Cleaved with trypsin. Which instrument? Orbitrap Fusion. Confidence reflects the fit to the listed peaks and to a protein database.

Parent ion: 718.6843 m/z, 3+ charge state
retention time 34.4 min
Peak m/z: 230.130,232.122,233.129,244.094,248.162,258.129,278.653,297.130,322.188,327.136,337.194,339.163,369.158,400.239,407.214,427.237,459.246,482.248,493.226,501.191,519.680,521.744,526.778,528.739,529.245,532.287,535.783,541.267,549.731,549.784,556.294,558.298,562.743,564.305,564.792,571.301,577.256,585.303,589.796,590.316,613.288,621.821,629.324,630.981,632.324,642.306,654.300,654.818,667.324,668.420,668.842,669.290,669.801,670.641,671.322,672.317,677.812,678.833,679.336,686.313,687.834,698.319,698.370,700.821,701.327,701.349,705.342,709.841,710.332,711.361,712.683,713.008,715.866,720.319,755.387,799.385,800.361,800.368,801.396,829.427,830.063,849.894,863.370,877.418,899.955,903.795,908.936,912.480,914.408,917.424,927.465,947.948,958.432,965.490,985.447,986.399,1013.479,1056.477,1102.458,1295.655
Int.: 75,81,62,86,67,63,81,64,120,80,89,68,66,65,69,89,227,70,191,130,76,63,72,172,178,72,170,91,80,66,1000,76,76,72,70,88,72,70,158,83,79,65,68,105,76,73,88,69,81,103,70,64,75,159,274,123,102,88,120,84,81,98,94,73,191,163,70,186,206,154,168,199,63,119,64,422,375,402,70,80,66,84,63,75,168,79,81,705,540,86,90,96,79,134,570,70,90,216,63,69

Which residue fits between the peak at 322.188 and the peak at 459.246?
They sit 137.058 apart, and that matches histidine (H) (residue mass 137.059).

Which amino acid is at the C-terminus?
R, arginine.

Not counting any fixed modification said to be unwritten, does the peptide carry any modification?
The answer is no.

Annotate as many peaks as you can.
322.188 [y2 +FR], 459.246 [y3 +H], 230.130 [y3 2+], 556.294 [y4 +P], 278.653 [y4 2+], 671.322 [y5 +D], 799.385 [y6 +Q], 914.408 [y7 +D], 985.447 [y8 +A], 493.226 [y8 2+], 1056.477 [y9 +A], 528.739 [y9 2+], 686.313 [y11 2+ +EW], 800.361 [y13 2+ +LD], 849.894 [y14 2+ +V], 1013.479 [y17 2+ +PVM], 668.420 [b6], 912.480 [b8 +DE], 549.784 [b9 2+ +W], 585.303 [b10 2+ +A], 654.300 [y5-NH3], 541.267 [b9-NH3 2+], 712.683 [parent-H2O 3+], 713.008 [parent-NH3 3+], 244.094 [DQ internal], 427.237 [PVMV internal], 529.245 [y9 2+ isotope]

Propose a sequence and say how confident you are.
KPVMVLDEWAADQDPHFR (confident, 99%)

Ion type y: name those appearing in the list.
y2, y3, y4, y5, y6, y7, y8, y9, y11, y13, y14 and y17.

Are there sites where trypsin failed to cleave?
Missed sites: 0.